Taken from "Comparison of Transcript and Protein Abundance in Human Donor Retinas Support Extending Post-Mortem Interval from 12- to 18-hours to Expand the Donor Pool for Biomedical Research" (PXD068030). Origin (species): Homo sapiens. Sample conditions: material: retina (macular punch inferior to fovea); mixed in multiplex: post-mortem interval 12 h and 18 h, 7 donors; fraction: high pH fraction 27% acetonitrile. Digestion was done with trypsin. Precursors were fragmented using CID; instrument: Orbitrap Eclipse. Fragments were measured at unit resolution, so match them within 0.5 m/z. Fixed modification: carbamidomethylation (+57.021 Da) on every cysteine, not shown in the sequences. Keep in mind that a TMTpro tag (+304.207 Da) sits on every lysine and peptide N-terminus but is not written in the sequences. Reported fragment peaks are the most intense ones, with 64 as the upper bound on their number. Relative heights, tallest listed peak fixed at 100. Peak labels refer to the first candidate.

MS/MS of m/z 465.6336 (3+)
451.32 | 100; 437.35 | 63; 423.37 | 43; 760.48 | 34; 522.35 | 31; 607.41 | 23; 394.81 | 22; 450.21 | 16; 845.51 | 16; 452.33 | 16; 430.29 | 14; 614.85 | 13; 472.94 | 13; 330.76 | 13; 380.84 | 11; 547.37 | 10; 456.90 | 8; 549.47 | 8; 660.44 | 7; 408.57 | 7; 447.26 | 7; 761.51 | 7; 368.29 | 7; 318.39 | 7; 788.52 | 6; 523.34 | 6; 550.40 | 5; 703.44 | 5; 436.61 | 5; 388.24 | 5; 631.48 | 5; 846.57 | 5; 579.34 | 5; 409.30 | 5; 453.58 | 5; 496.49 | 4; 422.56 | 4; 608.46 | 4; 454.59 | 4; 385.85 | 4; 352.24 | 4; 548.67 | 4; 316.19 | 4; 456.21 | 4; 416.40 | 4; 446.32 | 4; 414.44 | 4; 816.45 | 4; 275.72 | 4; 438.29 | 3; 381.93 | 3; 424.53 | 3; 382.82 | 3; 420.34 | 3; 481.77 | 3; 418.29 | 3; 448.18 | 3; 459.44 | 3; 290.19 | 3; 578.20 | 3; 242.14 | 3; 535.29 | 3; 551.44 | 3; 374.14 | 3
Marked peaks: y1 +K (451.32); y3 +GV (607.41); y4(2+) +Q (368.29); b1 +L (418.29); b2 +E (547.37); b3 +L (660.44); b3(2+) (330.76); b4 +Q (788.52); b4(2+) (394.81); b5 +G (845.51); b5(2+) (423.37); b6(2+) +V (472.94); y1 M+1 (452.33); y3 M+1 (608.46); b5 M+1 (846.57)
First choice: LELQGVK
Probability correct: 0.99
Modifications: only the fixed ones | Backbone bonds with an ion: 6 of 6 | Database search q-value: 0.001 | Protein: Glyoxalase domain-containing protein 4 (GLOD4, Q9HC38) | Position in protein: 199-205 | Taxon: Homo sapiens | Observed mass: 1393.879 Da | Order taken from the database: none